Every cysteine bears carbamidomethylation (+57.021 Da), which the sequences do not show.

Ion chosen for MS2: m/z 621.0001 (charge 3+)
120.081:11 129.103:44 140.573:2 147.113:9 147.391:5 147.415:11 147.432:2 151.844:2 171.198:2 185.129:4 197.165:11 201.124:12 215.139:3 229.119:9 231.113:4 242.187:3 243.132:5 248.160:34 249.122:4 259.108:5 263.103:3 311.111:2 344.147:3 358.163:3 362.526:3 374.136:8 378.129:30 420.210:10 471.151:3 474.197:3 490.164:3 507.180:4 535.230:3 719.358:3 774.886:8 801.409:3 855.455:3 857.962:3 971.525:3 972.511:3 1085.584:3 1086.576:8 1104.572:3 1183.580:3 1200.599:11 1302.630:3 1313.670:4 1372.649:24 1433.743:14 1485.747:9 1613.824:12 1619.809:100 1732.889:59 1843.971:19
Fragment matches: y15 at 1619.81; y16 at 1732.89; y1-H2O at 129.10; y2 at 248.16; y13 at 1433.74; b15 at 1613.82; LD-CO internal at 201.12; y4 at 420.21; y1 at 147.11; LD internal at 229.12; y14++ at 774.89; IA internal at 185.13; y15-H2O++ at 801.41; y7 at 719.36; b2 at 242.19; y5 at 535.23
Peptide matches:
#1 KIADTNMRVIALDGDTK [secure]
Chemical formula: C78H137N23O27S
Calculated mass: 1859.9775 Da
Mass error: +0.5 ppm
Backbone bonds with an ion: 9 of 16
Observed mass: 1859.978 Da
Stretches of unproven order: T5-I10, A11-L12, G14-D15

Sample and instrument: The study covers Spodoptera frugiperda and Trichoplusia ni. Experimental condition: strain: High Five; material: cells; extract: tryptic peptides, high pH reversed-phase prefractionated; method: MaxQuant Andromeda peak list, HCD FTMS. The digesting enzyme was trypsin. The software merged each recognised isotope cluster into one peak at charge 1.